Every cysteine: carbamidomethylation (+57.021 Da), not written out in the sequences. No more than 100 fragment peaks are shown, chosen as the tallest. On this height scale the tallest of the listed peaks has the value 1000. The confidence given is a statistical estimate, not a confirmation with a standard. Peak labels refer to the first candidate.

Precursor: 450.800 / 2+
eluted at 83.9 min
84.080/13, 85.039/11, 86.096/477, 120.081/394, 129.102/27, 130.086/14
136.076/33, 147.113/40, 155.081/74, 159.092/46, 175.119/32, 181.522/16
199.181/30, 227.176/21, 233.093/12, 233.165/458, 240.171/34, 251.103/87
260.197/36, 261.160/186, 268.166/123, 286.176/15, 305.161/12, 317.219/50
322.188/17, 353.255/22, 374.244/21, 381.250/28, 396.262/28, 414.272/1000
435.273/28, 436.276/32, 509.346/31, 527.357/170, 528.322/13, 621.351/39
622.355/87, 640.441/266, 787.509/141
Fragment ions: 147.113 y1 +K, 260.197 y2 +I, 317.219 y3 +G, 414.272 y4 +P, 527.357 y5 +I, 640.441 y6 +I, 787.509 y7 +F, 261.160 b2 +LF, 374.244 b3 +I, 129.102 y1-18, 130.086 y1-17, 396.262 y4-18, 233.165 a2, 155.081 internal-PG, 199.181 internal-II-28, 227.176 internal-II, 268.166 internal-IPG, 381.250 internal-IIPG, 84.080 K-17 immonium, 86.096 L/I immonium, 120.081 F immonium
Rank 1: LFIIPGIK (very strong)
Chemical formula: C46H77N9O9; Explained intensity: 86%; Cleavages seen: 7 of 7; Source protein: Hydrolase, NUDIX family protein (TGME49_227450, S8GFM7); Position in protein: 833-840; Species: Toxoplasma gondii; Order taken from the database: none

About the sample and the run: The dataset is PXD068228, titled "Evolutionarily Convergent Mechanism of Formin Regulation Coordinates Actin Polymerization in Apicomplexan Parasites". Species: Toxoplasma gondii ME49. Proteolytic enzyme: trypsin. Acquired on Orbitrap Eclipse.